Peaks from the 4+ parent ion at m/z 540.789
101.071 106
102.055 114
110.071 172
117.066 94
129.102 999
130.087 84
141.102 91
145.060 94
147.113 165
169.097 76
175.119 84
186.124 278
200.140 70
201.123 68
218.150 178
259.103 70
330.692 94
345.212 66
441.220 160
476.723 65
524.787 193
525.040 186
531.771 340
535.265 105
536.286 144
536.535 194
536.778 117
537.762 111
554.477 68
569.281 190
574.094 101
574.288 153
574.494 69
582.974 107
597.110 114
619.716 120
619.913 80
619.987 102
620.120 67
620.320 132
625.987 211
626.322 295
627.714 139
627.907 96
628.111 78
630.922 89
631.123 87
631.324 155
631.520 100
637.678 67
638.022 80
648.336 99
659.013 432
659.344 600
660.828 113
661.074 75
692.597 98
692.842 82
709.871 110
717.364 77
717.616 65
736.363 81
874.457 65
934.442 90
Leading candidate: GKVEAEKARPM[Oxidation]EETKLEAK
Reliability: probable
Modifications: oxidation on M11 | Elemental formula: C91H158N26O32S | Share of listed intensity explained: 52% | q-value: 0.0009 | Residues whose order the peaks leave open: G1-K2, A5-K7, A8-E13, T14-E17
Fragment matches:
101.071 106 none
102.055 114 Imm-E
110.071 172 none
117.066 94 none
129.102 999 y1-H2O
130.087 84 y1-NH3
141.102 91 none
145.060 94 none
147.113 165 y1
169.097 76 b2-NH3
175.119 84 none
186.124 278 b2
200.140 70 y2-H2O
201.123 68 y2-NH3
218.150 178 y2
259.103 70 none
330.692 94 none
345.212 66 y6^2
441.220 160 none
476.723 65 none
524.787 193 prec-CH4SO^4
525.040 186 prec-CH4SO^4+i
531.771 340 none
535.265 105 none
536.286 144 prec-H2O^4
536.535 194 prec-NH3^4
536.778 117 none
537.762 111 none
554.477 68 none
569.281 190 none
574.094 101 none
574.288 153 none
574.494 69 none
582.974 107 y15^3
597.110 114 none
619.716 120 none
619.913 80 none
619.987 102 none
620.120 67 none
620.320 132 none
625.987 211 y16^3
626.322 295 y16^3+i
627.714 139 none
627.907 96 none
628.111 78 none
630.922 89 none
631.123 87 none
631.324 155 none
631.520 100 none
637.678 67 none
638.022 80 none
648.336 99 b17^3
659.013 432 y17^3
659.344 600 y17^3+i
660.828 113 none
661.074 75 none
692.597 98 none
692.842 82 none
709.871 110 y12^2
717.364 77 none
717.616 65 none
736.363 81 b13^2
874.457 65 none
934.442 90 none

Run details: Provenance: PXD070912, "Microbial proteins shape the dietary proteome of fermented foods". Recorded for this sample: material: tempeh; extract: SDS lysate, S-Trap tryptic peptides. Enzyme: trypsin. Acquisition: HCD on Orbitrap Exploris 480.